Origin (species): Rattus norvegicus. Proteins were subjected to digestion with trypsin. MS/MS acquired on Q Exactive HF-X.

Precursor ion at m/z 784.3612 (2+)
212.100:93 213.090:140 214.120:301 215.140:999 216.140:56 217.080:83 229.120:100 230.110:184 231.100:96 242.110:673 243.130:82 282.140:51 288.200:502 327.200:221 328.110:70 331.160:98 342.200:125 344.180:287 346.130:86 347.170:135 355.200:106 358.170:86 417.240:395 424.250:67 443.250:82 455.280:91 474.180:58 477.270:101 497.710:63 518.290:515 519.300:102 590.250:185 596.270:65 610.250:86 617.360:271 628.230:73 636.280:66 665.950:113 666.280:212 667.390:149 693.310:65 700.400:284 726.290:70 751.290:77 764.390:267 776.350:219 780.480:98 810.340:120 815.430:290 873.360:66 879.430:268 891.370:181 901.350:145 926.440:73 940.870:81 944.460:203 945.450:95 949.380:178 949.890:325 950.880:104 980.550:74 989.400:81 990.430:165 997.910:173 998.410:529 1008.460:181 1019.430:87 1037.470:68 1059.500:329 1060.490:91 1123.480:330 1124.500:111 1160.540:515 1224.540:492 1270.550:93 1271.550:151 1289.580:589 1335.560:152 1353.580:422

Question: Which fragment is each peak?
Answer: y_2 +IR (288.200); y_3 +E (417.240); y_4 +T (518.290); y_5 +V (617.360); y_6 +M(+15.99) (764.390); y_7 +D (879.430); y_8 +E (1008.460); y_9 +D (1123.480); y_10 +T (1224.540); y_11 +E (1353.580); b_2 +TL (215.140); b_3 +E (344.180); y_6-CH4SO (700.400); y_8-CH4SO (944.460); y_10-CH4SO (1160.540); y_11-CH4SO (1289.580); y_11-H2O (1335.560); int VTEI (443.250)

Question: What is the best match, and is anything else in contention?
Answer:
* TLETDEDM(+15.99)VTEIR, 0.99

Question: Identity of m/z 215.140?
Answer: The m/z 215.140 peak is b_2, meaning the first 2 residues (TL), charge 1+.